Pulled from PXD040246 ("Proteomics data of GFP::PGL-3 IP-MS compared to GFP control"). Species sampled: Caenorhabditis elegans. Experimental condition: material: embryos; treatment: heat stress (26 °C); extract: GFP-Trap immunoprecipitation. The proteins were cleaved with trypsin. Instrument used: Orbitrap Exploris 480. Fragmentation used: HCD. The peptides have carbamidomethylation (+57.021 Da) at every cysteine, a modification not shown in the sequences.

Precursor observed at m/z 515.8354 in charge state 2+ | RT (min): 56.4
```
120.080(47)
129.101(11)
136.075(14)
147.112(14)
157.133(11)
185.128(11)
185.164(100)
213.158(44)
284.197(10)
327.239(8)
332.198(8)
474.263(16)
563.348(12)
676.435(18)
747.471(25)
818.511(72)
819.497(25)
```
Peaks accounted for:
| m/z | ion |
|---|---|
| 120.080 | imm F |
| 129.101 | y1-H2O |
| 147.112 | y1 |
| 157.133 | internal LA-CO |
| 185.128 | internal LA |
| 185.164 | a2 |
| 213.158 | b2 |
| 284.197 | b3 |
| 327.239 | y3-H2O |
| 563.348 | y5 |
| 676.435 | y6 |
| 747.471 | y7 |
| 818.511 | y8 |
Match: VLAALFAVVK
Match confidence: 0.99
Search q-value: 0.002
Source protein: HEAT repeat-containing protein 1 homolog (toe-1, Q23495)
Protein positions: 653-662
Organism: Caenorhabditis elegans
Measured neutral mass: 1029.656 Da
Residues whose order the peaks leave open: V1-L2, F6-V9